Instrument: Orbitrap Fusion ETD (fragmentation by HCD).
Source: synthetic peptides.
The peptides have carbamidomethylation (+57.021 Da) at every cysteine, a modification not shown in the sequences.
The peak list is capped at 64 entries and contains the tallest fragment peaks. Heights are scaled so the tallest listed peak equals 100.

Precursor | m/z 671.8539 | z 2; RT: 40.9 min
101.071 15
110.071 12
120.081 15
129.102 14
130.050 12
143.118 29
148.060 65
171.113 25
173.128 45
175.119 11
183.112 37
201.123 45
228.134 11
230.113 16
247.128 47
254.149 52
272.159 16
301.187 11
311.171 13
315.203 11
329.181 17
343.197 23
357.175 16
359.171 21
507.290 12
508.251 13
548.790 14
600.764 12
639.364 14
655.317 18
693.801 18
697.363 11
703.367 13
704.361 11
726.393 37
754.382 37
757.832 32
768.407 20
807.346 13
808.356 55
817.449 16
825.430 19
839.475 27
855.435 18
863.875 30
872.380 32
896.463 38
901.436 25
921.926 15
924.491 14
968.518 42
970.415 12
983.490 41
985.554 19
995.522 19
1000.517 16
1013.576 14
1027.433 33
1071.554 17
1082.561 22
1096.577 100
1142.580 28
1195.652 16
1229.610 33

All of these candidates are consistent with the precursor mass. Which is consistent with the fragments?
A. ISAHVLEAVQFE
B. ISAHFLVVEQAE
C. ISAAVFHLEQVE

(C)
Totals of matched b and y ions: 7 for A, 7 for B and 17 for C.

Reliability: confident
What each peak is:
m/z 1096.577: b(10)
m/z 148.060: y(1)
m/z 254.149: b(3)-H2O
m/z 247.128: y(2)
m/z 173.128: a(2)
m/z 201.123: b(2)
m/z 968.518: b(9)
m/z 983.490: y(8)-NH3
m/z 183.112: b(2)-H2O
m/z 754.382: y(6)
m/z 726.393: b(7)
m/z 1229.610: y(11)
m/z 143.118: internal AV-CO
m/z 1142.580: y(10)
m/z 839.475: b(8)
m/z 171.113: internal AV
m/z 901.436: y(7)
m/z 343.197: b(4)
m/z 1071.554: y(9)
m/z 329.181: internal SAAV
m/z 1000.517: y(8)
m/z 230.113: internal SAA
m/z 357.175: y(3)-H2O
m/z 272.159: b(3)
m/z 1195.652: b(11)
m/z 101.071: imm(Q)
m/z 120.081: imm(F)
m/z 548.790: b(10) 2+
m/z 508.251: internal HLEQ
m/z 110.071: imm(H)
m/z 130.050: y(1)-H2O
m/z 315.203: a(4)
m/z 228.134: internal QV